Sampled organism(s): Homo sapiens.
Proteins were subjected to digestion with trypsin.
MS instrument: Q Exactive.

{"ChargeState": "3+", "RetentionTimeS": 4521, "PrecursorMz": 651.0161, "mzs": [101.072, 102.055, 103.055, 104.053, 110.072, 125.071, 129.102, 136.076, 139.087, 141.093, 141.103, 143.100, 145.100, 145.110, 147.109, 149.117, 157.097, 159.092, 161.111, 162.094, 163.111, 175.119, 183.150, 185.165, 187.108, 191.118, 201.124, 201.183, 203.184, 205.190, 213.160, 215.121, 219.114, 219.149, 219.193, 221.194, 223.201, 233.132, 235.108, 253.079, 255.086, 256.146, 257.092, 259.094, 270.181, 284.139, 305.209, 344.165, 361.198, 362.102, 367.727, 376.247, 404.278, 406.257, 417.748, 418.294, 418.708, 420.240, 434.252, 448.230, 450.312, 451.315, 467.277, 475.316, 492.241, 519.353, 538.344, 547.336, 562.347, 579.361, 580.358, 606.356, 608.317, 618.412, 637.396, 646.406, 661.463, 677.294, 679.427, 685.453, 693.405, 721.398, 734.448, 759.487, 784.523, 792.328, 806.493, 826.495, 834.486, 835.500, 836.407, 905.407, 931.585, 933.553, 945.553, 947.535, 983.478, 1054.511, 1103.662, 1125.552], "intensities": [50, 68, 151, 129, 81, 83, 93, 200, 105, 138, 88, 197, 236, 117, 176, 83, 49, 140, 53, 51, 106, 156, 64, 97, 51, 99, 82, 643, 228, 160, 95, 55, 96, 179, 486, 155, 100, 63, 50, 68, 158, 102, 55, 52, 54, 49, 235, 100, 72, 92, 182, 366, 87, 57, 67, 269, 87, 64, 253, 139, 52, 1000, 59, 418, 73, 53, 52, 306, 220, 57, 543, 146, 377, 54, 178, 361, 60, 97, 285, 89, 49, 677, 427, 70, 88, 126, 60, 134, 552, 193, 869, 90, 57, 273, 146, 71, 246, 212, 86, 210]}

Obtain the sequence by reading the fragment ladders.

Precursor neutral mass is 1950.026 Da (m/z 651.0161, charge state 3+).

In the y series, reading runs from the C-terminus and begins at water plus a proton (19.018):
y1 451.315: +432.297 = K(+304.21)
y2 580.358: +129.043 = E
y3 679.427: +99.069 = V
y4 826.495: +147.068 = F
Step from the final y ion to the whole peptide (MH+): 1124.54 = a gap, not read here

b ladder, starting at 1.007 for a proton, read from the N-terminus:
b1 376.247: +375.240 = A with the terminal +304.21
b2 475.316: +99.069 = V
b3 606.356: +131.040 = M
b5 836.407: +230.051 = tentatively D + D
b6 983.478: +147.071 = F
b7 1054.511: +71.033 = A
b8 1125.552: +71.041 = A

That gives (+304.21)-AVM[gap 230.051]FAAFVEK(+304.21); these steps do not settle the rest.

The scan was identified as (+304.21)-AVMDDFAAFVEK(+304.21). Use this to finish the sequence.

DD accounts for the 230.051 gap (calc. 230.054).
Its calculated mass is 1950.038 Da, and the precursor gives 1950.026.

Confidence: 0.99
Peak labels: 451.32 (y1) | 836.41 (b5) | 580.36 (y2) | 475.32 (b2) | 376.25 (b1) | 679.43 (y3) | 983.48 (b6) | 305.21 (cleaved tag) | 562.35 (y2-H2O) | 1054.51 (b7) | 1125.55 (b8) | 606.36 (b3) | 826.50 (y4) | 104.05 (imm. M) | 362.10 (MDD internal) | 102.06 (imm. E)